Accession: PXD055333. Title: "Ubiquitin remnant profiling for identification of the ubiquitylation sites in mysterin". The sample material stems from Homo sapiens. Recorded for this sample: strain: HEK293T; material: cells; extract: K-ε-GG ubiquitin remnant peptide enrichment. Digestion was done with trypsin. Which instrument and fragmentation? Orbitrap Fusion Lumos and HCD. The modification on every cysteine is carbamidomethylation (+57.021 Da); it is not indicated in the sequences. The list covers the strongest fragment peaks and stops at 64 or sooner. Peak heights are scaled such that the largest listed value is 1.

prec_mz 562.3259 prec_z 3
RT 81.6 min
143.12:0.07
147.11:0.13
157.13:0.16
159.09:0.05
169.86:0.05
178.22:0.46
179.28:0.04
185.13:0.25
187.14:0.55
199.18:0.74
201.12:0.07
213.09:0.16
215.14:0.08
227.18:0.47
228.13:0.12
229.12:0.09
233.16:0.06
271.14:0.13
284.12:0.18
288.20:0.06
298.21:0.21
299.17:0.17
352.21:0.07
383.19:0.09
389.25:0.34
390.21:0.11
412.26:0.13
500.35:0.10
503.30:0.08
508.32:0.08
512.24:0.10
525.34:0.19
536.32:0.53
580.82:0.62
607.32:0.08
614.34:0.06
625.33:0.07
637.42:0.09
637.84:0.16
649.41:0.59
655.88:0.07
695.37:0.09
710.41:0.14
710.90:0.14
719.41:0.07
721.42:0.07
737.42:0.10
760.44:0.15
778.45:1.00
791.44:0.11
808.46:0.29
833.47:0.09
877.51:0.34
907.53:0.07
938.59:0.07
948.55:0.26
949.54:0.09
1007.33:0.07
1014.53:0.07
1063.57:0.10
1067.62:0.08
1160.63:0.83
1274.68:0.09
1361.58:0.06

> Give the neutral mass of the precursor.
M = (m/z − 1.00728) × 3 = 1683.956 Da.

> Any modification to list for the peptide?
Yes, it has a diglycine remnant of ubiquitin on K13.

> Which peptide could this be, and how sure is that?
LLALNPDAVELFK[GG]K (99%)

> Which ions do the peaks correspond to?
778.45 y_5
1160.63 y_9
199.18 a_2
580.82 y_9++
649.41 y_4
536.32 y_3
227.18 b_2
389.25 y_2
877.51 y_6
808.46 b_8
948.55 y_7
185.13 LA internal
298.21 b_3
525.34 b_5
284.12 PDA internal
299.17 ALN internal
213.09 PD internal
637.84 y_10++
157.13 LA-CO internal
760.44 y_5-H2O
147.11 y_1
412.26 LALN internal
228.13 LN internal
791.44 b_8-NH3
737.42 b_7
512.24 PDAVE internal
1063.57 y_8
229.12 VE internal
1274.68 y_10
383.19 PDAV internal
503.30 LFK[GG] internal
508.32 b_5-NH3
201.12 VE-CO internal
719.41 b_7-H2O
907.53 b_9

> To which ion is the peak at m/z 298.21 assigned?
The peak at m/z 298.21 belongs to b_3, i.e. the first 3 residues (LLA), charge 1+.

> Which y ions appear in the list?
y1, y2, y3, y4, y5, y6, y7, y8, y9 and y10.

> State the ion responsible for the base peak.
mz=778.45; ion=y_5; description=the last 5 residues (ELFKK), charge 1+